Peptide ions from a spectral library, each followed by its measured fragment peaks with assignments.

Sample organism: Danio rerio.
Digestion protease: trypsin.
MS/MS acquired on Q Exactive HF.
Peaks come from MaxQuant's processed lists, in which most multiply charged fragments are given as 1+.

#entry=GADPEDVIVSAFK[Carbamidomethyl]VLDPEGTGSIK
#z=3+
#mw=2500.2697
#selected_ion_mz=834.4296
#Peak m/z	RelativeIntensity	assignment
788.416	100	y8
1058.591	82
1001.573	79
1016.533	66	y10
1817.997	46	y17
1704.918	41	y16
1605.848	37	y15
1115.593	37	y11
2258.194	33	y21
342.131	31	internal-DPE
791.429	30
903.439	25	y9
441.198	24	internal-PEDV
173.129	23	internal-SI-CO
660.393	20
2161.126	20	y20
554.281	19	internal-PEDVI
1487.772	19
201.124	16	internal-SI
227.103	15	internal-PE
1470.771	13
1129.614	13
1300.704	12	y12
1017.052	12
244.093	11	b3
562.324	11	y6
457.158	11	internal-DPED
904.462	10
1030.600	10
597.322	10
818.438	9
842.471	9
561.326	9
959.037	9	y18^2+
1171.674	8
498.256	8
516.271	8
824.443	8
183.150	8
199.108	8	internal-PE-CO
186.124	8
684.284	8	b7
729.371	7
917.508	7
724.388	7	y13^2+
413.205	7
899.482	7
1373.720	6
417.200	6
228.135	6
219.150	6
843.454	6
399.191	6
770.400	6	y8-H2O
712.350	6
653.351	6	internal-PEDVIV
1447.786	5	y13
260.197	5	y2
1172.662	5
487.214	5
959.526	5
317.109	5
669.310	5
185.093	5
//
Confidence in the match: 90%

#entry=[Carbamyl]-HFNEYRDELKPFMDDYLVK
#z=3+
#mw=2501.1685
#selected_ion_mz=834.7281
#Peak m/z	RelativeIntensity	assignment
1127.545	100	y9
2459.177	47
1332.633	37
1230.521	23	b9-NH3
753.355	19
1117.433	17	b8-NH3
2485.146	17
2323.104	17
1030.495	16	y8
883.417	16	y7
1195.569	15
1358.614	15	b10-NH3
689.328	15
2175.047	14	y17
1048.506	13
1247.543	13	b9
1204.549	13
1377.665	13
181.072	12	b1
1375.643	11	b10
246.181	11	y2
722.350	11
878.475	10
1025.536	10
522.328	10	y4
1667.831	8
1161.566	7	y18^2+
285.135	7
735.338	7
958.519	7
982.431	7	b15-NH3^2+
1109.544	7	y9-H2O
1134.462	7	b8
606.218	7
1203.546	6
802.406	6
1107.514	6
882.372	6
1931.954	6	y15
491.194	6	internal-PFMD
764.401	6
217.134	5	internal-PF-CO
637.360	5	y5
257.141	5
245.129	5	internal-PF
1154.585	5
1091.460	5
1010.476	5
1044.527	4
1178.556	4	b18^2+
1051.480	4
964.475	4
2238.975	4	b17-H2O
1192.588	4
934.460	4
769.280	4
628.331	4	y10^2+
2126.894	4	b16-NH3
328.138	4	b2
1092.532	4
805.426	4
665.330	4
1339.662	4
854.389	4
//
Confidence in the match: 85%

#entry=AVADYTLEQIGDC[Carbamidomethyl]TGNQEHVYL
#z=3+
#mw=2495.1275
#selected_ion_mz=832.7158
#Peak m/z	RelativeIntensity	assignment
1392.588	100	y12
959.461	60	y8
1098.430	45
1060.504	41	y9
665.302	33
991.475	33	b9
1505.666	33	y13
1220.549	31	y10
1664.848	31
295.166	30	y2
1261.496	27
1375.573	25	y12-NH3
621.286	24	b6
863.419	22	b8
734.374	21	b7
716.363	21	b7-H2O
635.305	20
821.375	19
531.295	19	y4
2920.341	19
902.436	18	y7
1122.494	18
357.178	18	b4
1666.833	16
766.349	16
828.366	16
603.276	16	b6-H2O
286.139	15	internal-VAD
258.110	14	internal-EQ
242.151	14	b3
371.194	14	internal-LEQ
1104.548	13	b10
1450.766	13
1335.575	13	y11
433.171	13
2806.292	12
1070.437	12
693.304	12
183.113	12
350.136	12	internal-ADY
929.415	12
993.452	12
564.266	12
240.099	12	internal-EQ-H2O
973.460	11	b9-H2O
520.242	11	b5
197.129	11	internal-TL-H2O
173.129	11
934.450	11
546.258	10
475.221	10
187.144	10	internal-TL-CO
237.134	10	internal-HV
279.134	9
201.124	9
999.363	9
215.139	9	internal-TL
553.293	9
1222.542	8
451.184	8	internal-ADYT
1034.487	8
353.183	7	internal-LEQ-H2O
898.413	7
472.241	7	internal-TLEQ
//
Confidence in the match: 99%

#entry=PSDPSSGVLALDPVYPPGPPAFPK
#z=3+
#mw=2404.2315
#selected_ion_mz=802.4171
#Peak m/z	RelativeIntensity	assignment
907.505	100	y9
810.452	32	y8
1139.554	24	b12
992.506	21
840.420	14	b9
1889.953	12
1070.568	12	y10
664.347	11
369.224	10
1200.617	10
1236.612	9	b13
169.134	9	internal-PV-CO
727.327	9	b8
1044.523	8
1003.494	8
197.129	8	internal-PV
1321.696	8
911.451	8	b10
974.491	7
713.396	7	y7
1267.674	7
1335.670	6	b14
1260.566	6
938.466	6
745.378	6
244.166	6	y2
827.422	6
285.135	5
968.463	5
1024.508	5
175.119	5
978.451	5
630.357	4
1222.624	4
636.347	4
456.226	4
724.384	4
1102.556	4
858.456	4
215.140	4
973.484	3
233.129	3	internal-YP-CO
261.126	3	internal-YP
567.292	3	internal-PGPPAF
459.228	3
470.239	3
897.387	3
1229.686	3
260.196	3
948.502	3
185.092	3	b2
1010.472	3
2055.052	3
300.118	3	b3
300.155	3	internal-ALD
912.442	3
879.377	3
952.483	3
728.342	3
572.311	3
895.461	3
541.299	3	internal-PSSGVL
229.118	2	internal-LD
656.372	2	y6
//
Confidence in the match: 99%